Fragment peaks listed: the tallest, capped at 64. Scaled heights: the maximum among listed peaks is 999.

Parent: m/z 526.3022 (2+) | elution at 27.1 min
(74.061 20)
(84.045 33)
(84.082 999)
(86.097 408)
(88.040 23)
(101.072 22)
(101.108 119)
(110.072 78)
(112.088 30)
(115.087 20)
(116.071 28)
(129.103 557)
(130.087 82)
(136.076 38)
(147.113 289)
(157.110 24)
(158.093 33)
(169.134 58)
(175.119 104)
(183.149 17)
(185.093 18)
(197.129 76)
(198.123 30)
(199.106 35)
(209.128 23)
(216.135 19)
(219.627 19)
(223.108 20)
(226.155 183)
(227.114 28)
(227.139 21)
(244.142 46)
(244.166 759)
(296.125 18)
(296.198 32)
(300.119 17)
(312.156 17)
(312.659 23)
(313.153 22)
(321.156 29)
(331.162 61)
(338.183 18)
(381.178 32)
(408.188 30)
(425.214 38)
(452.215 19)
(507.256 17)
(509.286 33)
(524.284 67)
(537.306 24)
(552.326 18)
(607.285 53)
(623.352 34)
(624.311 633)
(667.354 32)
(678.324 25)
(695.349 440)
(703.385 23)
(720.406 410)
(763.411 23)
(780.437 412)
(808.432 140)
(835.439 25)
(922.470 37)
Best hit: RSPPADAIPK [0.99]
Elemental formula: C46H78N14O14 | Monoisotopic mass: 1050.5822 Da | Mass error: +7.3 ppm | Share of listed intensity explained: 77% | Bonds covered: 6 of 9 | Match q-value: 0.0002 | Protein match: Regulator of chromosome condensation (RCC1, P18754) | Position in protein: 10-19 | Observed mass: 1050.590 Da
Labelled peaks:
immonium K-NH3	84.082
y2	244.166
b6	624.311
y1-H2O	129.103
b7	695.349
a8	780.437
immonium L/I	86.097
y1	147.113
y2-H2O	226.155
b8	808.432
immonium K	101.108
y1-NH3	130.087
b6-NH3	607.285
b2	244.142
b5	509.286
a7	667.354
int. PPAD	381.178
immonium R-NH3	112.088
b2-NH3	227.114
b7-NH3	678.324
b6 2+	312.659
immonium D	88.040
y2-NH3	227.139
int. PPADA	452.215
int. SP	185.093

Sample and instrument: Sample organism: Homo sapiens. Digested with trypsin. Instrument: Q Exactive, HCD.